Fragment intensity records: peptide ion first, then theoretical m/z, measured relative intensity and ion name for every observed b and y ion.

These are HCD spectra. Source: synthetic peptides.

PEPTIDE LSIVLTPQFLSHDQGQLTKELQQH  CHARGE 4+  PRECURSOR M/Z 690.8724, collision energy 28
156.08 175 y1
201.12 234 b2
263.14 62 y4(2+)
284.14 27 y2
314.21 178 b3
391.71 9 y6(2+)
412.19 17 y3
413.28 120 b4
442.24 21 y7(2+)
525.28 25 y4
526.36 11 b5
591.32 23 y10(2+)
636.99 14 y16(3+)
654.32 49 y5
655.35 69 y11(2+)
679.68 35 y17(3+)
712.03 999 y18(3+)
712.86 61 y12(2+)
745.71 491 y19(3+)
781.39 66 y13(2+)
782.42 57 y6
783.40 263 y20(3+)
816.43 152 y21(3+)
824.91 97 y14(2+)
854.12 27 y22(3+)
881.45 99 y15(2+)
883.46 74 y7
954.98 131 y16(2+)
996.55 28 y8
1019.01 41 y17(2+)
1067.54 356 y18(2+)
1118.06 93 y19(2+)
1174.60 64 y20(2+)
1181.63 21 y10
1224.14 16 y21(2+)
1309.69 19 y11

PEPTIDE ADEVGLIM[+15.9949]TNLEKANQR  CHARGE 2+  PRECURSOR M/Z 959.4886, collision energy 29
175.12 186 y1
187.07 316 b2
303.18 149 y2
316.11 755 b3
415.18 164 b4
417.22 328 y3
472.20 372 b5
488.26 522 y4
585.29 688 b6
610.81 186 y10(2+)
616.35 517 y5
667.35 354 y11(2+)
698.37 249 b7
723.89 282 y12(2+)
745.40 402 y6
752.40 860 y13(2+)
801.94 372 y14(2+)
845.41 81 b8
858.48 288 y7
866.46 330 y15(2+)
923.97 37 y16(2+)
946.46 33 b9
972.52 470 y8
1073.57 809 y9
1173.58 52 b11
1220.61 999 y10
1333.69 595 y11
1446.77 79 y12
1501.76 53 b14
1503.79 402 y13

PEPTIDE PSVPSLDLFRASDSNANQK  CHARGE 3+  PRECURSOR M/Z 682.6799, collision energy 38
147.11 141 y1
185.09 999 b2
195.11 19 y3(2+)
275.17 112 y2
284.16 105 b3
389.21 134 y3
460.25 77 y4
661.33 102 y6
675.84 87 y12(2+)
696.36 13 b7
733.36 40 y13(2+)
789.90 48 y14(2+)
833.41 89 y15(2+)
881.94 311 y16(2+)
931.47 22 y17(2+)
934.42 39 y9
974.99 25 y18(2+)
1090.52 20 y10
1237.59 24 y11
1350.68 33 y12
1465.70 26 y13

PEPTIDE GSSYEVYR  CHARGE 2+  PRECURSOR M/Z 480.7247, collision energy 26
145.06 188 b2
175.12 119 y1
232.09 22 b3
338.18 222 y2
365.18 91 y5(2+)
408.70 102 y6(2+)
437.25 439 y3
452.21 58 y7(2+)
566.29 999 y4
729.36 439 y5
816.39 399 y6

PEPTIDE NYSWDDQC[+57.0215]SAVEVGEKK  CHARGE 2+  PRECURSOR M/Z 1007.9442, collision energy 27
275.21 521 y2
278.11 933 b2
461.27 593 y4
560.34 358 y5
689.38 526 y6
825.88 517 y14(2+)
869.39 999 y15(2+)
946.52 355 y9
1106.55 564 y10
1234.61 402 y11
1349.64 413 y12
1464.66 692 y13
1650.74 511 y14